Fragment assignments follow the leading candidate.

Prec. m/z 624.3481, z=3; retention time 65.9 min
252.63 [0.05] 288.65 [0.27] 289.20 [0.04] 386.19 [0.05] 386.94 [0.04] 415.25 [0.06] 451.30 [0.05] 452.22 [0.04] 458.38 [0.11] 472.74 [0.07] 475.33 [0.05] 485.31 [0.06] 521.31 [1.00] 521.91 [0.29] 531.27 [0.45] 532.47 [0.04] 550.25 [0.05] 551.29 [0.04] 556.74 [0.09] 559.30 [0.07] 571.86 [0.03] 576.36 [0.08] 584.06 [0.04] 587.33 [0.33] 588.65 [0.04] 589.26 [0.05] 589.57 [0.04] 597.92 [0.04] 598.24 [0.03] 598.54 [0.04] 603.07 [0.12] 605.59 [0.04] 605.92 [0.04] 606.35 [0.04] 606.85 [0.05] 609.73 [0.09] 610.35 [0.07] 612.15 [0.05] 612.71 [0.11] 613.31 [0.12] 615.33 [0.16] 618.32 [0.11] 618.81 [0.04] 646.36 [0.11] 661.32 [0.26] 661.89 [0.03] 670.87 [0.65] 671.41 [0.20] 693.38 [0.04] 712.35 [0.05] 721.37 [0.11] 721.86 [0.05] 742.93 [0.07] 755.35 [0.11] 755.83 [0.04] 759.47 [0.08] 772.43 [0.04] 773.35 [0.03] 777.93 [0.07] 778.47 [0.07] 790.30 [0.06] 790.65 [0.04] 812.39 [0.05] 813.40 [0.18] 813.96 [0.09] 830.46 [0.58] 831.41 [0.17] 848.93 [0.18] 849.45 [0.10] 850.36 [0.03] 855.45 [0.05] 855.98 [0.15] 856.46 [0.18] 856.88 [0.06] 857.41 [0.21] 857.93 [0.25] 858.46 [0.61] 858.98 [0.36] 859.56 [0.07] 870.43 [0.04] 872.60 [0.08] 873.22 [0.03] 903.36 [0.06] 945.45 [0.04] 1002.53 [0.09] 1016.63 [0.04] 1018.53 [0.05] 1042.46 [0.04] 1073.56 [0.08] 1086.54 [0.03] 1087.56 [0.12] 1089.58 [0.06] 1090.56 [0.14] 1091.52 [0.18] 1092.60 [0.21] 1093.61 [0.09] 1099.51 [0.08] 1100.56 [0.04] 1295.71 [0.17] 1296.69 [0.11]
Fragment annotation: 531.27 is y5; 646.36 is y6; 759.47 is y7; 830.46 is y8; 945.45 is y9; 1042.46 is y10; 1099.51 is y11; 550.25 is y11++; 1295.71 is y13; 576.36 is b2; 288.65 is b2++; 772.43 is b4; 521.31 is b7++; 556.74 is b8++; 613.31 is b9++; 670.87 is b10++; 721.37 is b11++; 777.93 is b12++; 848.93 is b14++; 559.30 is b2-NH3; 755.35 is b4-NH3; 813.40 is b13++ or y8-NH3; 618.32 is precursor-H2O+++; 831.41 is y8 isotope; 1100.56 is y11 isotope; 1296.69 is y13 isotope
Call: [TMTpro]-RDPVGPDALDTLAAR
P(correct): 99%
Alternatives: nothing close
Modified residues: a TMTpro tag on the N-terminus
Molecular formula: C74[13C]7H136N22[15N]2O26
Calculated mass: 1870.0233 Da
Bonds covered: 11 of 14
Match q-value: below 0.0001
Protein match: Phosphodiesterase/alkaline phosphatase D (KY5_2416, A0A291Q7M6)
Residues: 131-145
Taxon: Streptomyces formicae
Observed mass: 1870.022 Da
Residues whose order the peaks leave open: R1-D2, P3-V4

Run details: Origin (species): Streptomyces formicae. Sample conditions: material: whole-cell biomass; medium: SFM agar; time: 5 days growth. Proteins were cut into peptides with trypsin. MS/MS on Orbitrap Eclipse, fragmentation by CID. Low-resolution MS/MS; allow 0.5 m/z on fragment masses.